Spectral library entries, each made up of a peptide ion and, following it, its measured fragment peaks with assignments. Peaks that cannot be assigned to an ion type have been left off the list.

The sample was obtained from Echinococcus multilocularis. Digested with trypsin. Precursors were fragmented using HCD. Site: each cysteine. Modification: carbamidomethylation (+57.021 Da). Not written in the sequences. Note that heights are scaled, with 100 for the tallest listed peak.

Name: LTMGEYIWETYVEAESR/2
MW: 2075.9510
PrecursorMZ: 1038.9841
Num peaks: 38
159.092 9 W immonium
175.119 25 y1
187.072 6 GE internal
187.145 12 a2
189.069 6 MG internal
197.129 12 b2-H2O
201.123 6 VE-CO internal
205.100 5 TM-CO internal
215.139 15 b2
229.118 5 VE internal
233.095 9 TM internal
249.160 6 YI-CO internal
262.151 24 y2
277.155 6 YI internal
290.117 7 TMG internal
293.113 8 EY internal
318.112 21 MGE internal
328.168 5 b3-H2O
350.135 17 GEY internal
391.191 5 y3
419.161 6 TMGE internal
462.232 22 y4
481.174 11 MGEY internal
514.232 7 b5-H2O
532.244 5 b5
591.274 18 y5
667.312 8 a6
677.293 15 b6-H2O
690.341 15 y6
695.303 8 b6
853.406 23 y7
954.454 41 y8
1065.480 6 y9-H2O
1083.495 44 y9
1251.560 5 y10-H2O
1269.575 100 y10
1382.659 34 y11
1545.718 20 y12
Chance of being right: 99%

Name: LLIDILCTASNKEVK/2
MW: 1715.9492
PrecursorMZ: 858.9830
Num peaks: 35
129.103 24 y1-H2O
130.087 12 y1-NH3
147.113 18 y1
199.181 87 a2
201.123 14 ID-CO internal
227.175 100 b2
229.118 21 ID internal
246.181 14 y2
274.122 4 LC internal
340.259 13 b3
342.202 63 LID internal
357.213 8 y3-H2O
375.223 5 y3
427.290 9 a4
437.274 4 b4-H2O
455.287 74 b4
503.319 7 y4
518.763 4 y9(2+)
540.376 11 a5
568.371 19 b5
575.300 6 y10(2+)
617.362 6 y5
631.841 4 y11(2+)
689.353 6 y12(2+)
704.393 15 y6
745.901 8 y13(2+)
775.434 16 y7
876.479 25 y8
1018.504 5 y9-H2O
1019.484 7 y9-NH3
1036.510 52 y9
1149.593 44 y10
1262.677 11 y11
1377.707 19 y12
1490.780 7 y13
Chance of being right: 99%

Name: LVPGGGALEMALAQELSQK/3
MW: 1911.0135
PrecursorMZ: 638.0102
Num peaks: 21
147.113 30 y1
185.165 100 a2
212.102 9 PGG internal
213.160 33 b2
257.161 8 y2-H2O
258.144 23 y2-NH3
269.123 12 PGGG internal
275.170 11 y2
329.144 11 AQE internal
340.161 43 PGGGA internal
362.203 65 y3
453.246 31 PGGGAL internal
475.287 27 y4
604.331 26 y5
715.361 31 y6-NH3
732.388 39 y6
803.427 74 y7
916.514 39 y8
987.548 21 y9
1118.576 12 y10
1247.627 10 y11
Chance of being right: 99%

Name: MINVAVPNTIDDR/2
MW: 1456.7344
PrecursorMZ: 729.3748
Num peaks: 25
104.053 13 M immonium
175.119 32 y1
186.124 15 NV-CO internal
197.129 5 VP internal
214.119 17 NV internal
217.137 40 a2
228.134 10 IN internal
245.132 19 b2
285.156 24 NVA internal
290.146 27 y2
313.150 4 PNT internal
327.203 5 INV internal
359.175 43 b3
384.226 8 NVAV internal
398.240 5 INVA internal
430.248 6 a4
458.242 9 b4
529.281 7 b5
733.341 3 y6
813.373 6 y7-NH3
830.400 100 y7
929.471 28 y8
1000.505 48 y9
1099.581 9 y10
1213.615 13 y11
Chance of being right: 99%